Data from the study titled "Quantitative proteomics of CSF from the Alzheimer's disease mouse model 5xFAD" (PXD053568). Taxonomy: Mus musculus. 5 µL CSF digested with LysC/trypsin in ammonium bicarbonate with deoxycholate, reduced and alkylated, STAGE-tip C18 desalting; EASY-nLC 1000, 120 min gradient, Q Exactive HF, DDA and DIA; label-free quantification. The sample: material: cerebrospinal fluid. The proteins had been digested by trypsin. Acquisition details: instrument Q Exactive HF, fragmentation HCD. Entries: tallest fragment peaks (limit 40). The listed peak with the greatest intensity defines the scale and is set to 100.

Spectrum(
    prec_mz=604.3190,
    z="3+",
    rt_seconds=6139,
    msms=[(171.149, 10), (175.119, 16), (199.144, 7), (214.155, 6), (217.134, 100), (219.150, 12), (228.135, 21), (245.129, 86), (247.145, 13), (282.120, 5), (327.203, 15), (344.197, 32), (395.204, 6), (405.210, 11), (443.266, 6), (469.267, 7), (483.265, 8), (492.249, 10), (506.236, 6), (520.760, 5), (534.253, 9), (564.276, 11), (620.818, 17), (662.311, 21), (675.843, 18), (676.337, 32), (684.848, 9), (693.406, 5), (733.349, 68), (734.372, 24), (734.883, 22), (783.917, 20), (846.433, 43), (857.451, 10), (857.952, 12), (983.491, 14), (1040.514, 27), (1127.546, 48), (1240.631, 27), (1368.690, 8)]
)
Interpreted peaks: [(171.149, "internal-VV-CO"), (175.119, "y1"), (199.144, "internal-VV"), (217.134, "a2"), (219.150, "internal-FV-CO"), (228.135, "internal-VQ"), (245.129, "b2"), (247.145, "internal-FV"), (282.120, "internal-SGH"), (327.203, "internal-VVQ"), (344.197, "b3"), (395.204, "internal-LSGH"), (405.210, "y3"), (443.266, "b4"), (483.265, "b9^2"), (492.249, "y8^2"), (520.760, "y9^2"), (534.253, "y4"), (564.276, "y10^2"), (620.818, "y11^2"), (662.311, "y5"), (675.843, "y12-H2O^2"), (676.337, "y12-NH3^2"), (684.848, "y12^2"), (733.349, "y6"), (783.917, "y14^2"), (846.433, "y7"), (857.451, "y15^2"), (857.952, "y15^2+i"), (983.491, "y8"), (1040.514, "y9"), (1127.546, "y10"), (1240.631, "y11"), (1368.690, "y12")]
Best match: PFVVQLSGHLAQETER
Probability correct: 0.99
Modifications: none | Molecular formula: C80H127N23O25 | Monoisotopic mass: 1809.9373 Da | Error: -1.2 ppm | Matched intensity: 92% | Backbone bonds with an ion: 14 of 15 | Protein: Apolipoprotein A-IV (Apoa4, P06728) | Location: 82-97 | Termini: one end was not made by the enzyme | Residues the ladder does not order: T14-E15